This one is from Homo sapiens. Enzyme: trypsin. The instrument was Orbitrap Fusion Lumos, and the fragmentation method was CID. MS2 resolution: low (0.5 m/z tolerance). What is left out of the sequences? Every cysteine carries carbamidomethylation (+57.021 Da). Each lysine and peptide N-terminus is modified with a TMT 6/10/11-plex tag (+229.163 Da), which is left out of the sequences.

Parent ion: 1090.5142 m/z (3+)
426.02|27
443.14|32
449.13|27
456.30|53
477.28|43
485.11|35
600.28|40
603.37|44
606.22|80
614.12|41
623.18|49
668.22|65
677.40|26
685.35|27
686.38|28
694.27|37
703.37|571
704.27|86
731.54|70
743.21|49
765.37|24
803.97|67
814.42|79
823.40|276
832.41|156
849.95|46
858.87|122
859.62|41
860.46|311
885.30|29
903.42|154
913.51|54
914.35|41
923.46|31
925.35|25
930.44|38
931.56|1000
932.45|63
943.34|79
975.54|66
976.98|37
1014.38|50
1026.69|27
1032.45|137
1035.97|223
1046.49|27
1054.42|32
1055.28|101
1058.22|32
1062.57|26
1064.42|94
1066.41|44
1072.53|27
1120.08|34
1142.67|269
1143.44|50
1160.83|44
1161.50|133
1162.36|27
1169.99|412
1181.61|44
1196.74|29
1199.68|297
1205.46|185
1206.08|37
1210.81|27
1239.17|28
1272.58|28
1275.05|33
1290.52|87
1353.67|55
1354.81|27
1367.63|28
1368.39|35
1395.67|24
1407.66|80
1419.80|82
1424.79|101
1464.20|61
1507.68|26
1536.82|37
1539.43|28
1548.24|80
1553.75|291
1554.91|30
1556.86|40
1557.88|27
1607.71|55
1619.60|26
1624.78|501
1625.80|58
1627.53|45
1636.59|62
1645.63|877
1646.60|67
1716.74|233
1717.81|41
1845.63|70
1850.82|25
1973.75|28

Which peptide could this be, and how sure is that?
{"ILFQEAPNGPGAEAPEEEEEAEPYMHR": "almost certain"}

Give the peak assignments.
| m/z | ion |
|---|---|
| 443.14 | y3 |
| 606.22 | y4 |
| 703.37 | y5 |
| 832.41 | y6 |
| 903.42 | y7 |
| 1032.45 | y8 |
| 1161.50 | y9 |
| 1290.52 | y10 |
| 1645.63 | y13 |
| 823.40 | y13(2+) |
| 1716.74 | y14 |
| 858.87 | y14(2+) |
| 923.46 | y15(2+) |
| 1973.75 | y17 |
| 1035.97 | y18(2+) |
| 1064.42 | y19(2+) |
| 1169.99 | y21(2+) |
| 1205.46 | y22(2+) |
| 1407.66 | y25(2+) |
| 1464.20 | y26(2+) |
| 456.30 | b2 |
| 603.37 | b3 |
| 731.54 | b4 |
| 860.46 | b5 |
| 931.56 | b6 |
| 1142.67 | b8 |
| 1199.68 | b9 |
| 1353.67 | b11 |
| 1424.79 | b12 |
| 1553.75 | b13 |
| 1624.78 | b14 |
| 1055.28 | b18(2+) |
| 1548.24 | b26(2+) |
| 1272.58 | y10-H2O |
| 913.51 | b6-H2O |
| 1536.82 | b13-NH3 |
| 704.27 | y5+i |
| 932.45 | b6+i |
| 1162.36 | y9+i |
| 1354.81 | b11+i |
| 1554.91 | b13+i |
| 1625.80 | b14+i |
| 1646.60 | y13+i |
| 1717.81 | y14+i |